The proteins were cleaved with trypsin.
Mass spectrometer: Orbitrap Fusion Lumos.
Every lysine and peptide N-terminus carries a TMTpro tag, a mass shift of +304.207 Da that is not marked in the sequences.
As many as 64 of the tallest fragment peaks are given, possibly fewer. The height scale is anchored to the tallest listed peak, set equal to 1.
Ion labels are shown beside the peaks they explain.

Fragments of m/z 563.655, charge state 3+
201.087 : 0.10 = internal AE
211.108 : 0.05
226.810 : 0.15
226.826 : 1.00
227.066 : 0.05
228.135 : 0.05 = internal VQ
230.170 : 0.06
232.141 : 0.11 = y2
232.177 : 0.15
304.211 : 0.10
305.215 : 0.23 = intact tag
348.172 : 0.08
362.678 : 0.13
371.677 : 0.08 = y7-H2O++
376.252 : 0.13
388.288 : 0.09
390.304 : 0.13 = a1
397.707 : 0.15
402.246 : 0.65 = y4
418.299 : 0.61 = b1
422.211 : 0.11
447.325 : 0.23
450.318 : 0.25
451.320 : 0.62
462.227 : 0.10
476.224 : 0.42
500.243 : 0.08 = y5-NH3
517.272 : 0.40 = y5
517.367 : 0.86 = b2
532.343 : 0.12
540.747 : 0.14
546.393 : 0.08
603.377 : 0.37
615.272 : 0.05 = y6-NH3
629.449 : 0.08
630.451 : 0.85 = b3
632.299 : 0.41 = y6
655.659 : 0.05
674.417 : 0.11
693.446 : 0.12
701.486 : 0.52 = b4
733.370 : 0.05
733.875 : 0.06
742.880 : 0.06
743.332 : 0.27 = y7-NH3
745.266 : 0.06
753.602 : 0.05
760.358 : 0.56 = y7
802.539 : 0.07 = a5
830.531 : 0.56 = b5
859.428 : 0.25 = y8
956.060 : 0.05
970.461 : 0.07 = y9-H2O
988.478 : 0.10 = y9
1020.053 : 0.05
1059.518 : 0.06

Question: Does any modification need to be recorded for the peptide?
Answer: Yes. To report: deamidation on N9.

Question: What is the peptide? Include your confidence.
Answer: IVLAEVQDN[Deamidated]GIGR 99%